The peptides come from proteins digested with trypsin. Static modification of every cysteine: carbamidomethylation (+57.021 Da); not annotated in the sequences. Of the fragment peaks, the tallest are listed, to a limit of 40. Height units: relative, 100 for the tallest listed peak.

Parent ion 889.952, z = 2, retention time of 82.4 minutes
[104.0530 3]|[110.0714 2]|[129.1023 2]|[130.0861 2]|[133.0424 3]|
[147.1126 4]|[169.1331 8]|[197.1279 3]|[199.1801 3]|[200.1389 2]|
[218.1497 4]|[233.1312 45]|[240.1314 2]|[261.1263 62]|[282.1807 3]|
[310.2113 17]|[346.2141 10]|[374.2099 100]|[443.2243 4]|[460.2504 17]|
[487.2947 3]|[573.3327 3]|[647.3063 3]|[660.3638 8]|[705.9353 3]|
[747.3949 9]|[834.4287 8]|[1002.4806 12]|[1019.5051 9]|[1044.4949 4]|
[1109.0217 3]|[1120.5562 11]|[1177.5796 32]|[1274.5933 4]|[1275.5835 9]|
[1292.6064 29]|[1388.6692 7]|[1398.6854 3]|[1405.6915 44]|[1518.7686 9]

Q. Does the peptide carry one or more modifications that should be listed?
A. Yes, as follows: oxidation on M1.

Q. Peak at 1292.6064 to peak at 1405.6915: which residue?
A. It works out to 113.0851, which fits leucine or isoleucine (L/I) (residue mass 113.0841).

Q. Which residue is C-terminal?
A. Lysine, K.

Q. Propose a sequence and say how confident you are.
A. M[Oxidation]LILDGTQGSSSINQAK
How sure: confident, 99%

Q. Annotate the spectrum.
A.
mz,ion
147.11,y1
218.15,y2
460.25,y4
573.33,y5
660.36,y6
747.39,y7
834.43,y8
1019.51,y10
1120.56,y11
1177.58,y12
1292.61,y13
1405.69,y14
1518.77,y15
261.13,b2
374.21,b3
487.29,b4
129.10,y1-18
130.09,y1-17
200.14,y2-18
443.22,y4-17
1002.48,y10-17
1274.59,y13-18
1275.58,y13-17
1388.67,y14-17
197.13,b2-64
310.21,b3-64
233.13,a2
104.05,M immonium